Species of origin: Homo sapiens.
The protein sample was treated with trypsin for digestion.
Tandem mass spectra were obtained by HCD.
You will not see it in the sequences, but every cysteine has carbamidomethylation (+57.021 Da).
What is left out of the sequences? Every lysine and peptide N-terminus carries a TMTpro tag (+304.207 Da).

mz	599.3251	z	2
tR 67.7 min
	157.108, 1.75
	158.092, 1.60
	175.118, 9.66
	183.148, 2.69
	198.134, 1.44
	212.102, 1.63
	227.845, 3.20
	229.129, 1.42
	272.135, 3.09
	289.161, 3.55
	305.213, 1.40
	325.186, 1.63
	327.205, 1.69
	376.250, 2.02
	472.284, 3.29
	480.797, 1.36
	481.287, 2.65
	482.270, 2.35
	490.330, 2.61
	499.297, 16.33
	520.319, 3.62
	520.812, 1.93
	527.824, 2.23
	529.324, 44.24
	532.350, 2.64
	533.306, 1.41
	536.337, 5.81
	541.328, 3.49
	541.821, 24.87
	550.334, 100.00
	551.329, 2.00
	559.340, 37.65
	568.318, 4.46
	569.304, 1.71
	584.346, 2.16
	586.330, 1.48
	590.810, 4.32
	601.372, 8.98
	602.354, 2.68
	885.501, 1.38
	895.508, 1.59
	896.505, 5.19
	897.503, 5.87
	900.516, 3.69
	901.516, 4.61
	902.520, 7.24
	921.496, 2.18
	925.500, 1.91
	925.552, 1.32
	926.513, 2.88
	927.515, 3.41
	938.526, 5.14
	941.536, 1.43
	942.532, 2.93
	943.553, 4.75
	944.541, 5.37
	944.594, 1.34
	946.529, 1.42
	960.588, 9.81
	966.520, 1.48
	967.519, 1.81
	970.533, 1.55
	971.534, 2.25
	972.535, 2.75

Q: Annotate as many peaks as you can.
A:
  175.12 y1 +R
  289.16 y2 +N
  499.30 y4 +PI
  376.25 b1 +A
  532.35 b2 +R
  157.11 y1-18
  158.09 y1-17
  272.14 y2-17
  481.29 y4-18
  482.27 y4-17
  568.32 y5-98
  601.37 b3-98
  925.55 b6-98
  550.33 parent-98^2
  590.81 parent-17^2
  325.19 int PIN
  305.21 tag ion

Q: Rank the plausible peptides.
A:
1. ARS[Phospho]PINR [99%]

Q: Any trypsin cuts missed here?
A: 1 missed, following R2.

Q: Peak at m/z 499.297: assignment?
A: The ion y4 gives the peak at m/z 499.297; it corresponds to the last 4 residues (PINR), charge 1+.

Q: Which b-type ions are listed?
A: b1 and b2.

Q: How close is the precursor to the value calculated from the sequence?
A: Calculation gives m/z 599.3249, hence an error of +0.4 ppm.